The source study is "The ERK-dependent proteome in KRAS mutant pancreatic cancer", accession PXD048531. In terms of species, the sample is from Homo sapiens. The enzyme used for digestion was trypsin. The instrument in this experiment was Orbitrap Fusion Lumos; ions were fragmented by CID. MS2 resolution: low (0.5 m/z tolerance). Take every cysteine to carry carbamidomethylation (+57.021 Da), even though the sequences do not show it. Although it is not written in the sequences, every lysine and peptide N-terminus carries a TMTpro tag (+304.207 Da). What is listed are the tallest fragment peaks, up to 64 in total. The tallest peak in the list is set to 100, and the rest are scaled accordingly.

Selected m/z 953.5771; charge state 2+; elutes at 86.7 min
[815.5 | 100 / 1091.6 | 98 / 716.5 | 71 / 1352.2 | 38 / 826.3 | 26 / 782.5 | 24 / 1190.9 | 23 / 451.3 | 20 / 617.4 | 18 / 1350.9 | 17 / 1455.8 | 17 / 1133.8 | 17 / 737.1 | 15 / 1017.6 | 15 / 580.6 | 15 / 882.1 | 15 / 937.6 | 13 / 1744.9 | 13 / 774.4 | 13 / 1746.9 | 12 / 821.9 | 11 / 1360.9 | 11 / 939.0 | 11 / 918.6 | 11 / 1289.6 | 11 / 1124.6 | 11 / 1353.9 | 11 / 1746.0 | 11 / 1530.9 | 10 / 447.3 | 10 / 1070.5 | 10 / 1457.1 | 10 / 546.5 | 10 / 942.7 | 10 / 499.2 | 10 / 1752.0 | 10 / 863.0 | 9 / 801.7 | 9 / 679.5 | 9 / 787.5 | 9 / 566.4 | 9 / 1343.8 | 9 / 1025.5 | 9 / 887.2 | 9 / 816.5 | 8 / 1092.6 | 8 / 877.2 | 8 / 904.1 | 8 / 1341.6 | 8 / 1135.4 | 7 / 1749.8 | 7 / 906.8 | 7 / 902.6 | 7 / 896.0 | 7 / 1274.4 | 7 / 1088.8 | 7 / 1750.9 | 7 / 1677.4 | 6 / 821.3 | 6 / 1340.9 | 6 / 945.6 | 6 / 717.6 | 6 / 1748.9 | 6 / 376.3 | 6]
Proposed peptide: AAVAVVPLVSEDK
Certainty: near certain, 99%
Mods: only the fixed ones; Calculated monoisotopic mass: 1905.1432 Da; Precursor error: -1.9 ppm; Matched intensity: 50%; Backbone bonds with an ion: 9 of 12; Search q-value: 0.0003; Organism: Homo sapiens; Neutral mass: 1905.140 Da
Labelled peaks: 376.3 (b1), 447.3 (b2), 451.3 (y1), 546.5 (b3 or y7^2), 566.4 (y2), 617.4 (b4), 716.5 (b5), 717.6 (b5 M+1), 782.5 (y4), 815.5 (b6), 816.5 (b6 M+1), 1091.6 (y7), 1092.6 (y7 M+1), 1124.6 (b9), 1190.9 (y8), 1340.9 (b11), 1343.8 (y10-NH3), 1360.9 (y10), 1455.8 (b12), 1530.9 (y12)